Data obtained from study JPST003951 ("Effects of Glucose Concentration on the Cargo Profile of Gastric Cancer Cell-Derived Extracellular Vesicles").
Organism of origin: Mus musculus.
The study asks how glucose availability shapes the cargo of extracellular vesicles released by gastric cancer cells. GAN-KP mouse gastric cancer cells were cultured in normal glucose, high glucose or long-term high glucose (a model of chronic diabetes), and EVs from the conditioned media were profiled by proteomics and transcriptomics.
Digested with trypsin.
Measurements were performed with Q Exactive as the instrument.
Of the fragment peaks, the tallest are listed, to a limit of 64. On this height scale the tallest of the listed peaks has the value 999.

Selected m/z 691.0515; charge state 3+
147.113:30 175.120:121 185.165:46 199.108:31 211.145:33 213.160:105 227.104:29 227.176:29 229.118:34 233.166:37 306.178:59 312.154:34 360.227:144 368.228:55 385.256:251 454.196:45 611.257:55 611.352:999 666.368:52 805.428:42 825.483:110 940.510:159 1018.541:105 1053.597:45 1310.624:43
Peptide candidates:
1. VLFIC[Carbamidomethyl]TANVIDTIPEPLR - very strong
Mods: carbamidomethylation on C5 | Precursor error: +6.9 ppm | Taxon: Mus musculus | Measured neutral mass: 2070.133 Da | Stretches of unproven order: V1-L2, I4-A7, N8-V9, T12-I13, P14-E15, P16-L17
Fragment ions: 175.120 -> y1, 185.165 -> a2, 199.108 -> int(PE-CO), 211.145 -> int(IP), 213.160 -> b2, 227.104 -> int(PE), 229.118 -> int(ID), 306.178 -> y5 2+, 360.227 -> b3, 368.228 -> y3-NH3, 385.256 -> y3, 611.352 -> y5, 805.428 -> b7, 825.483 -> y7, 940.510 -> y8, 1018.541 -> b9, 1053.597 -> y9